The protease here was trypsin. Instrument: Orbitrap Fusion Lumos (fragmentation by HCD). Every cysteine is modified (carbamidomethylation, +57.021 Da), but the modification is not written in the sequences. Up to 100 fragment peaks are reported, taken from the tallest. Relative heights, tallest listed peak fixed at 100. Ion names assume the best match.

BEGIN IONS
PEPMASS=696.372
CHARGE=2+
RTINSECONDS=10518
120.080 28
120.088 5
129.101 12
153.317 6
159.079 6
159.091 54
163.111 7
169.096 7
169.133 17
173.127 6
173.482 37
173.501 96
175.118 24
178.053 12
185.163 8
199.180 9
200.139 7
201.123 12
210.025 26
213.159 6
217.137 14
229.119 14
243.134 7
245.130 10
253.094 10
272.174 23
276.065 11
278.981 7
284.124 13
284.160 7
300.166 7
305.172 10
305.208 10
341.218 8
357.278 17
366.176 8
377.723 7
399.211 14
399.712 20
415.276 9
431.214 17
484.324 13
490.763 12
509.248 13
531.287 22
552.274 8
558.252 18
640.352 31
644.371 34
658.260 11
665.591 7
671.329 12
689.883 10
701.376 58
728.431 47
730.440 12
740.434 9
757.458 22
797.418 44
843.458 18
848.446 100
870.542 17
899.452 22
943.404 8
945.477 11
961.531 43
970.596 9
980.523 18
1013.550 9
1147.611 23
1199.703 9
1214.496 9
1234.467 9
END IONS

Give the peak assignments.
848.446 -> y(7); 701.376 -> y(6); 159.091 -> W immonium; 961.531 -> y(8); 120.080 -> F immonium; 175.118 -> y(1); 1147.611 -> y(9); 431.214 -> b(3); 217.137 -> a(2); 484.324 -> y(4); 245.130 -> b(2)

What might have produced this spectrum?
LMWLFGCPLVR 0.99

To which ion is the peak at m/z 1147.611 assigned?
Identity of m/z 1147.611: y(9) - the last 9 residues (WLFGCPLVR), charge 1+.

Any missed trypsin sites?
No missed sites.

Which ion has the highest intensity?
At m/z 848.446: y(7), corresponding to the last 7 residues (FGCPLVR), charge 1+.